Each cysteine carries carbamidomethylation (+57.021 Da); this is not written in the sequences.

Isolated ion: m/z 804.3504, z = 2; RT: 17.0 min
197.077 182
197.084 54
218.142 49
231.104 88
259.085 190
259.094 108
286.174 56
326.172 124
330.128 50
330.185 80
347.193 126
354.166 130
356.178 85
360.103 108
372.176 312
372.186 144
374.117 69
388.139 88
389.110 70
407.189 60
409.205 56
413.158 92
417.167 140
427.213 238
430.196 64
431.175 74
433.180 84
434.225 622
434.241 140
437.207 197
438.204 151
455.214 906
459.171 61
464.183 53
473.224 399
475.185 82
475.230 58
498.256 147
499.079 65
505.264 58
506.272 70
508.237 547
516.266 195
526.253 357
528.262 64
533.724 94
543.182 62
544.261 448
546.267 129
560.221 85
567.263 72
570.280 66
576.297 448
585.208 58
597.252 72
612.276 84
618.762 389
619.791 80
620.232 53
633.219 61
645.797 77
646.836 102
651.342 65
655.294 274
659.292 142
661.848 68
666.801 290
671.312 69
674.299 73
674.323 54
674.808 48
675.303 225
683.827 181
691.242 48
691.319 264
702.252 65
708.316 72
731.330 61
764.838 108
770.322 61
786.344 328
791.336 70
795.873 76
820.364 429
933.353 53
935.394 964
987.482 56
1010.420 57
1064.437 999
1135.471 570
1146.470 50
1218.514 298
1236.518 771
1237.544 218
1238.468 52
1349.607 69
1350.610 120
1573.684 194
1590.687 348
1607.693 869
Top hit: EELTAEDEDAASEAK [confident, 99%]
Modified residues: none
Calculated mass: 1606.6846 Da
Error: +1.0 ppm
Intensity explained: 60%
Bond coverage: 11 of 14
Source protein: Trigger factor (tig, Q57DK9)
Residues: 438-452
Organism: Brucella abortus
Order not shown by the fragments: E13-K15
Labelled peaks: 259.09 (b2), 286.17 (int LTA), 347.19 (y3), 354.17 (b3-H2O), 360.10 (int DED), 372.18 (b3), 374.12 (int EDE), 434.23 (y4), 455.21 (b4-H2O), 473.22 (b4), 505.26 (y5), 516.27 (a5), 526.25 (b5-H2O), 544.26 (b5), 576.30 (y6), 618.76 (y12++), 655.29 (b6-H2O), 666.80 (y13-NH3++), 674.30 (y7-NH3), 675.30 (y13++), 691.32 (y7), 770.32 (b7-H2O), 820.36 (y8), 935.39 (y9), 1064.44 (y10), 1135.47 (y11), 1218.51 (y12-H2O), 1236.52 (y12), 1349.61 (y13), 1607.69 (precursor)

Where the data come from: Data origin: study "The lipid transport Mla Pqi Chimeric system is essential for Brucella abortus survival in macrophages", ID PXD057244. Species sampled: Brucella abortus. The sample: material: cell lysate; extract: Strep-tag affinity pull-down of MpcA (MagStrep XT beads). The proteins had been digested by trypsin. Acquisition was done on timsTOF Pro.